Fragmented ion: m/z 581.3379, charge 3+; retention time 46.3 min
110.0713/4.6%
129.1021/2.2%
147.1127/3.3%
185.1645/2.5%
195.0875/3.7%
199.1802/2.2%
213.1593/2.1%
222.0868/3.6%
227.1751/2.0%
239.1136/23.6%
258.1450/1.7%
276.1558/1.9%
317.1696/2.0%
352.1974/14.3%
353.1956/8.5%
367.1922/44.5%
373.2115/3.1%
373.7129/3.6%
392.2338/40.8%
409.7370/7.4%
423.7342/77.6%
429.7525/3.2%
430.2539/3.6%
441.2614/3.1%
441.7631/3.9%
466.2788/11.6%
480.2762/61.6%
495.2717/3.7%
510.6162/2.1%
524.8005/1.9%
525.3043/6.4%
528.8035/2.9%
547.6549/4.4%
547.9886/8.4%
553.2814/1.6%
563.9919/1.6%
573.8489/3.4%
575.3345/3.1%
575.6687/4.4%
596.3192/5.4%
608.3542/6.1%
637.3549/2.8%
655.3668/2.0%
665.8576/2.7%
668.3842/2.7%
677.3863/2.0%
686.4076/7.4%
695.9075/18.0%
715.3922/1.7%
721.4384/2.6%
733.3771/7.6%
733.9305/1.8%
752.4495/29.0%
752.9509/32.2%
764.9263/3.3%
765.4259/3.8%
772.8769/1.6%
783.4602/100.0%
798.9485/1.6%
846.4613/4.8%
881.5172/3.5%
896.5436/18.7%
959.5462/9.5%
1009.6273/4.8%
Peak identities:
mz,ion
147.1127,y(1)
276.1558,y(2)
686.4076,y(6)
783.4602,y(7)
392.2338,y(7)++
896.5436,y(8)
1009.6273,y(9)
573.8489,y(10)++
695.9075,y(12)++
752.4495,y(13)++
547.6549,y(14)+++
239.1136,b(2)
352.1974,b(3)
596.3192,b(5)
733.3771,b(6)
367.1922,b(6)++
846.4613,b(7)
423.7342,b(7)++
959.5462,b(8)
480.2762,b(8)++
528.8035,b(9)++
677.3863,b(12)++
733.9305,b(13)++
129.1021,y(1)-H2O
258.1450,y(2)-H2O
668.3842,b(12)-H2O++
575.3345,precursor-H2O+++
199.1802,internal LL-CO
227.1751,internal LL
495.2717,internal HLPF
608.3542,internal PFHLL
637.3549,internal PPSLLE
110.0713,H immonium
547.9886,y(14)+++ 13C
575.6687,precursor-H2O+++ 13C
752.9509,y(13)++ 13C
Hits:
* THLPFHLLPPSLLEK - confident
Modified residues: none
Molecular formula: C84H132N20O20
Error: -0.5 ppm
Share of listed intensity explained: 85%
Measured neutral mass: 1740.992 Da

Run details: Fragmentation technique: HCD. The peptides are synthetic standards.